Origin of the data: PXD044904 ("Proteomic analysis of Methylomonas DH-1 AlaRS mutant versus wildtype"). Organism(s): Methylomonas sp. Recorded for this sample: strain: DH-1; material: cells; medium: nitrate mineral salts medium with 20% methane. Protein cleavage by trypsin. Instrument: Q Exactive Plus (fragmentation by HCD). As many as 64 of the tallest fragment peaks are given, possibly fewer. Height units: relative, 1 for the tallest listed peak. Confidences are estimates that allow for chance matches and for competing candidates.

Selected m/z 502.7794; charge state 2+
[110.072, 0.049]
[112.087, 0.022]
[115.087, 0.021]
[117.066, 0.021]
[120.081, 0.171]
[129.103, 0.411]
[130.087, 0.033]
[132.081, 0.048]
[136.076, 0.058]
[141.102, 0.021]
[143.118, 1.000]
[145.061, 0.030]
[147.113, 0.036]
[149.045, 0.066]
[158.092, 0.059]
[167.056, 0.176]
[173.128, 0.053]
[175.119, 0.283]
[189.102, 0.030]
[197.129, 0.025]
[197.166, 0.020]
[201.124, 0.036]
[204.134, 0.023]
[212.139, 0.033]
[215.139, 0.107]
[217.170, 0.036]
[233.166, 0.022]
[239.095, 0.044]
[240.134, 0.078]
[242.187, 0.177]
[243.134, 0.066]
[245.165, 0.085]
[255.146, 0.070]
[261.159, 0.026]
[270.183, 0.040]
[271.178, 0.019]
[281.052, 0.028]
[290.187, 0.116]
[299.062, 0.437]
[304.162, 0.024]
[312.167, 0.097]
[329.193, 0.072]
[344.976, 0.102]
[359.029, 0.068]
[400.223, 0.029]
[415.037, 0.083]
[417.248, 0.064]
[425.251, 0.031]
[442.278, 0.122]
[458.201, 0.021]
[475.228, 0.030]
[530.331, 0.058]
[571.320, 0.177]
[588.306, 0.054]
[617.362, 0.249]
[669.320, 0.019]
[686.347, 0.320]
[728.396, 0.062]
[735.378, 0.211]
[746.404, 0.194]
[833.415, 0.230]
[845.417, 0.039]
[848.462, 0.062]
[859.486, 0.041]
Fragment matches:
y1 175.119
y4 475.228
y5 588.306
y6 735.378
y7 848.462
b2 270.183
b3 417.248
b4 530.331
y1-NH3 158.092
y4-NH3 458.201
a1 129.103
a2 242.187
imm(R-NH3) 112.087
imm(F) 120.081
Matches:
1. [+57.0215]-VLFINADR, 85%
2. GSLESLLER at M+1, 10%
Theoretical neutral mass: 1003.5451 Da
Share of listed intensity explained: 25%
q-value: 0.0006
Observed mass: 1003.544 Da
Stretches of unproven order: N5-D7